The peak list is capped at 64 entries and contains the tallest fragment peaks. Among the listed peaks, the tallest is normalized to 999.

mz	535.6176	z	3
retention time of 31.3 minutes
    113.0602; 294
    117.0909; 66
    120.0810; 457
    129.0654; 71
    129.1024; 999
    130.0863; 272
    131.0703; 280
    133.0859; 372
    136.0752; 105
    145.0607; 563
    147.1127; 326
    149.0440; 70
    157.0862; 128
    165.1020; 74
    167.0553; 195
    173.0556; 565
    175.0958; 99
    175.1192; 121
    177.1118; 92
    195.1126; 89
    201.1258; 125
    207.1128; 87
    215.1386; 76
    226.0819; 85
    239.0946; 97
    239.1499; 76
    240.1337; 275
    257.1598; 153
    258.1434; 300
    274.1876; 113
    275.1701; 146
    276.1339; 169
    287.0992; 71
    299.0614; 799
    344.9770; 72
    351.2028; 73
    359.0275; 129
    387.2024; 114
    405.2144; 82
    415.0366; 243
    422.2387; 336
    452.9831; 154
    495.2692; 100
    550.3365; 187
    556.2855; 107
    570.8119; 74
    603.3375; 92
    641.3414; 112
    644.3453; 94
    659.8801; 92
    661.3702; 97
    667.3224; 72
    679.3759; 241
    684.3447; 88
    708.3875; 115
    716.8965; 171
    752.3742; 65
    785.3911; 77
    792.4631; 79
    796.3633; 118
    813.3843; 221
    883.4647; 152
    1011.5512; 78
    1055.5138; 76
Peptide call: (+43.01)-ENLRQEIEKFQK
Assignment confidence: 99%
Calculated mass: 1603.8318 Da
Mass error: -0.5 ppm
Matched intensity: 54%
Bonds covered: 11 of 11
Protein: Desmoplakin (DSP, P15924)
Location: 1778-1789
Organism: Homo sapiens
Stretches of unproven order: none
Fragment matches:
120.0810  immonium F
129.1024  y1-H2O
130.0863  y1-NH3
145.0607  a1
147.1127  y1
173.0556  b1
257.1598  y2-H2O
258.1434  y2-NH3
275.1701  y2
276.1339  internal FQ
287.0992  b2
405.2144  y3-NH3
422.2387  y3
550.3365  y4
556.2855  b4
603.3375  y9²⁺
659.8801  y10²⁺
661.3702  y5-H2O
667.3224  b5-NH3
679.3759  y5
684.3447  b5
708.3875  y11-NH3²⁺
716.8965  y11²⁺
785.3911  a6
792.4631  y6
796.3633  b6-NH3
813.3843  b6
1055.5138  b8

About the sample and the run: Sample from Homo sapiens. Experimental condition: material: lung tissue; clinical group: lung squamous cell carcinoma tumor; method: label-free LC-MS/MS, Q Exactive, basic reversed-phase fractionation; fraction: bRPLC fraction 02. Proteins were digested with trypsin. The fragments were produced by HCD.